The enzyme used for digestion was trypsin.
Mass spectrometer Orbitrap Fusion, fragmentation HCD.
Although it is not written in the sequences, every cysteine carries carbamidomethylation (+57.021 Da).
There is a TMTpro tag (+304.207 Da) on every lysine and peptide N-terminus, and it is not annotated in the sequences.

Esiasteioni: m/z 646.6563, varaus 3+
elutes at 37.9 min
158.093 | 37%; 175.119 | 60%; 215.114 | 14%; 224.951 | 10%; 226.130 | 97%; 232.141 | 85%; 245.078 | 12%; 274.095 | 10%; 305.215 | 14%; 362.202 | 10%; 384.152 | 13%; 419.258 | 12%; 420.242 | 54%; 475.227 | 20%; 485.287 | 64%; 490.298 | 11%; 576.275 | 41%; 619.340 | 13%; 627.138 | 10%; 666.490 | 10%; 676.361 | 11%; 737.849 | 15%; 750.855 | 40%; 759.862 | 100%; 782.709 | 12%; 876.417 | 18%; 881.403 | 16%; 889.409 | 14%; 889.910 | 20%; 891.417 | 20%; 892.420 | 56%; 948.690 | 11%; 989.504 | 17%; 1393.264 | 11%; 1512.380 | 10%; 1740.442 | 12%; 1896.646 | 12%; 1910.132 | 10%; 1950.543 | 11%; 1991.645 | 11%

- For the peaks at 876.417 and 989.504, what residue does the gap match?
  Observed difference: 113.087. Matching residue: leucine or isoleucine (L/I). Residue mass: 113.084.

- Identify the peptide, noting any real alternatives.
  DERDELATQTGGEGR (99%)

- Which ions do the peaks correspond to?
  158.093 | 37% y1-NH3; 175.119 | 60% y1; 215.114 | 14% y2-NH3; 224.951 | 10% ?; 226.130 | 97% ?; 232.141 | 85% y2; 245.078 | 12% internal-DE; 274.095 | 10% ?; 305.215 | 14% intact tag; 362.202 | 10% ?; 384.152 | 13% ?; 419.258 | 12% ?; 420.242 | 54% b1; 475.227 | 20% y5; 485.287 | 64% ?; 490.298 | 11% ?; 576.275 | 41% y6; 619.340 | 13% ?; 627.138 | 10% ?; 666.490 | 10% ?; 676.361 | 11% ?; 737.849 | 15% ?; 750.855 | 40% y14-H2O 2+; 759.862 | 100% y14 2+; 782.709 | 12% ?; 876.417 | 18% y9; 881.403 | 16% ?; 889.409 | 14% ?; 889.910 | 20% ?; 891.417 | 20% ?; 892.420 | 56% ?; 948.690 | 11% ?; 989.504 | 17% y10; 1393.264 | 11% ?; 1512.380 | 10% ?; 1740.442 | 12% ?; 1896.646 | 12% ?; 1910.132 | 10% ?; 1950.543 | 11% ?; 1991.645 | 11% ?

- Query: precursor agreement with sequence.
  The calculated m/z is 646.6543, so the error is +3.1 ppm.